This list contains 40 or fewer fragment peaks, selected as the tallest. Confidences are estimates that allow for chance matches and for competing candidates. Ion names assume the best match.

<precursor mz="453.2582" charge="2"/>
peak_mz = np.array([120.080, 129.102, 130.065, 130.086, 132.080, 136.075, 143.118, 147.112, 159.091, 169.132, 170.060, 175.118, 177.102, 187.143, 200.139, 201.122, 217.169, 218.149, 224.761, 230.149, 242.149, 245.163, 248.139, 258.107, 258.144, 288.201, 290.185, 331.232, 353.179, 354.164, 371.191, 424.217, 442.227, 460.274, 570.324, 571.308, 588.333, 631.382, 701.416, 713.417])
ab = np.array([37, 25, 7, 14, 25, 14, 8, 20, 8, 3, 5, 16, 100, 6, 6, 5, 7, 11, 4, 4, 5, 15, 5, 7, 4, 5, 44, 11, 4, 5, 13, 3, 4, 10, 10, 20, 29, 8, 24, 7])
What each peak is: imm. F 120.080, y1-H2O 129.102, y1-NH3 130.086, y1 147.112, a1 177.102, y2-H2O 200.139, y2-NH3 201.122, y2 218.149, internal-LQ 242.149, internal-QE 258.107, a2 290.185, y3 331.232, internal-LQE-H2O 353.179, internal-LQE 371.191, internal-QELA 442.227, y4 460.274, y5-H2O 570.324, y5-NH3 571.308, y5 588.333, y6 701.416
Ranked matches:
* [Carbamidomethyl]-FLQELAK (0.85)
Modified residues: carbamidomethylation on the N-terminus | Formula: C42H68N10O12 | Precursor error: +0.0 ppm | Intensity explained: 71% | Neutral mass: 904.502 Da

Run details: The sample under study is from Arabidopsis thaliana. Sample conditions: material: anthers; time: flower stage 12-15; extract: immunoprecipitate. The peptides result from digestion with trypsin. Instrument and fragmentation method: LTQ, HCD.